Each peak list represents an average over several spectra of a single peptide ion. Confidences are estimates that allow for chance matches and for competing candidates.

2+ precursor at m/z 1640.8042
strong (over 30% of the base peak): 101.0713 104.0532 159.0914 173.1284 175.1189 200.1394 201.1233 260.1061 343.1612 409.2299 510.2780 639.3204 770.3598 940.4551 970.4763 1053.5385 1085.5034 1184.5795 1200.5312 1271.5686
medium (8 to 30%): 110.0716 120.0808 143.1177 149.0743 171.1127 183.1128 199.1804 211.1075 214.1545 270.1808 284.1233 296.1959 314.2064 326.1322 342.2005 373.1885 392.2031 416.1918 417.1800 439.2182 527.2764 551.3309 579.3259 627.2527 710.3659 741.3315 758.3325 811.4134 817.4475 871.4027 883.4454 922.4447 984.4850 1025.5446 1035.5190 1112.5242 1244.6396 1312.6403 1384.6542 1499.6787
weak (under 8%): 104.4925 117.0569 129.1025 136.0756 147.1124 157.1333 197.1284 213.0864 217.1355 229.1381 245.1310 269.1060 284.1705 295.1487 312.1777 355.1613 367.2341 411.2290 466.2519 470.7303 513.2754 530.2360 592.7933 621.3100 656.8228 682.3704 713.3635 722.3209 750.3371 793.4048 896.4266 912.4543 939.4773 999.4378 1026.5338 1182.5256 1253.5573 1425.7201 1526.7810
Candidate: SLIAGHMTEIM(ox)QLLNLDLADDSLMETPHR [99%]
Formula: C139H230N38O47S3
Calculated monoisotopic mass: 3279.5938 Da
Protein match: GTP cyclohydrolase 1 (folE, P0A6T5)
Protein's organism: Escherichia coli
Order taken from the database: S1-L2, A4-H6, M11-L16, A19-D20
Annotated peaks: 175.12 = y1+; 312.18 = y2+; 409.23 = y3+; 510.28 = y4+; 639.32 = y5+; 770.36 = y6+; 883.45 = y7+; 970.48 = y8+; 1085.50 = y9+; 1271.57 = y11+; 1384.65 = y12+; 1499.68 = y13+; 201.12 = b2+; 314.21 = b3+; 579.33 = b6+; 710.37 = b7+; 811.41 = b8+; 940.46 = b9+; 1053.54 = b10+; 295.15 = y2-NH3+; 392.20 = y3-NH3+; 621.31 = y5-H2O+; 1253.56 = y11-H2O+; 183.11 = b2-H2O+; 296.20 = b3-H2O+; 367.23 = b4-H2O+; 793.40 = b8-H2O+; 922.44 = b9-H2O+; 1035.52 = b10-H2O+; 1312.64 = b24-H2O++; 173.13 = a2+; 551.33 = a6+; 682.37 = a7+; 912.45 = a9+; 1025.54 = a10+; 217.14 = internal LM-CO; 245.13 = internal LM; 269.11 = internal HM; 326.13 = internal GHM; 342.20 = internal LDL; 343.16 = internal NLD; 101.07 = Imm-Q; 104.05 = Imm-M; 110.07 = Imm-H; 1026.53 = a10+ iso1

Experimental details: Species of origin: Escherichia coli. Fragmentation mode: HCD.